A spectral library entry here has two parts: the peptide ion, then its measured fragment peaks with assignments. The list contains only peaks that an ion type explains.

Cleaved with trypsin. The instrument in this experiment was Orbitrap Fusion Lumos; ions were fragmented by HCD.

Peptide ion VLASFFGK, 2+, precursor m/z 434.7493
769.428   27 <y7>
656.338   50 <y6>
351.201   22 <y3>
213.159   20 <b2>
204.133   17 <y2>
185.164   52 <a2>
147.112   27 <y1>
130.086   19 <y1-17>
129.102   46 <y1-18>
120.080   100 <immonium F>
Confidence: 95%

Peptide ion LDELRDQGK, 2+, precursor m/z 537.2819
960.469   74 <y8>
943.449   31 <y8-17>
942.460   13 <y8-18>
927.448   84 <b8>
910.424   5 <b8-17>
899.454   25 <a8>
870.428   44 <b7>
845.444   48 <y7>
842.433   7 <a7>
828.419   24 <y7-17>
827.432   11 <y7-18>
742.370   93 <b6>
716.401   34 <y6>
627.345   9 <b5>
603.320   16 <y5>
586.294   7 <y5-17>
528.771   36 <prec-17^2>
528.276   42 <prec-18^2>
514.260   10 <internal-DELR>
480.740   69 <y8^2>
472.226   6 <y8-17^2>
471.734   6 <y8-18^2>
447.219   6 <y4>
423.226   100 <y7^2>
414.221   13 <y7-18^2>
358.705   13 <y6^2>
358.160   21 <b3>
332.192   48 <y3>
315.166   35 <y3-17>
314.181   26 <y3-18>
245.076   8 <internal-DE>
229.118   47 <b2>
204.134   35 <y2>
201.123   34 <a2>
186.123   6 <y2-18>
147.113   58 <y1>
130.086   27 <y1-17>
129.102   63 <y1-18>
Confidence: 99%